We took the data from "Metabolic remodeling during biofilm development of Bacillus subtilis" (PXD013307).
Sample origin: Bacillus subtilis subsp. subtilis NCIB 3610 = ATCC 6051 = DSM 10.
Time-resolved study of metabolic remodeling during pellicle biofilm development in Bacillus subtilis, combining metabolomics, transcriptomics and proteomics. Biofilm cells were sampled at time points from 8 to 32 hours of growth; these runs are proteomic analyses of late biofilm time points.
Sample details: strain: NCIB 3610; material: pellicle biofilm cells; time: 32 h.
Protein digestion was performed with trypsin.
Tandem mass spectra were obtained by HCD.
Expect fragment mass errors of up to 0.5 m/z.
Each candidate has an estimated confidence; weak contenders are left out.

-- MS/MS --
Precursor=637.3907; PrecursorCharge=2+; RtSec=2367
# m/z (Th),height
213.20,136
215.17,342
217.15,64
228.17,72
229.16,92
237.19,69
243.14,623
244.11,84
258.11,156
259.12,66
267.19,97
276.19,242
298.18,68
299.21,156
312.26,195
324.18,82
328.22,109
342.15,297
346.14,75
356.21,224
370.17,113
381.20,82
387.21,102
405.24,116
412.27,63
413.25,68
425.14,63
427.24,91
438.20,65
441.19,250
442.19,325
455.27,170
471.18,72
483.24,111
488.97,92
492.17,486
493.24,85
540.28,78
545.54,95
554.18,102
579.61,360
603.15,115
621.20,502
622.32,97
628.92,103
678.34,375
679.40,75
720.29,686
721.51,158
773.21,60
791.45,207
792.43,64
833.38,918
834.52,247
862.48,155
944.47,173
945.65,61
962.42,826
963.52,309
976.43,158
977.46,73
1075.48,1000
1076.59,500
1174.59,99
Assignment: LALNAIVHPAVR, confident
PTMs: none; Formula: C58H100N18O14; Theoretical neutral mass: 1272.7666 Da; Backbone bonds with an ion: 6 of 11; Organism: Bacillus subtilis; Order taken from the database: L1-A2, V7-H8, P9-R12
Peak labels: 442.19 y4; 678.34 y6; 791.45 y7; 862.48 y8; 976.43 y9; 488.97 y9²⁺; 545.54 y10²⁺; 298.18 b3; 412.27 b4; 483.24 b5; 328.22 y3-NH3; 425.14 y4-NH3; 455.27 a5; 679.40 y6 M+1; 792.43 y7 M+1; 977.46 y9 M+1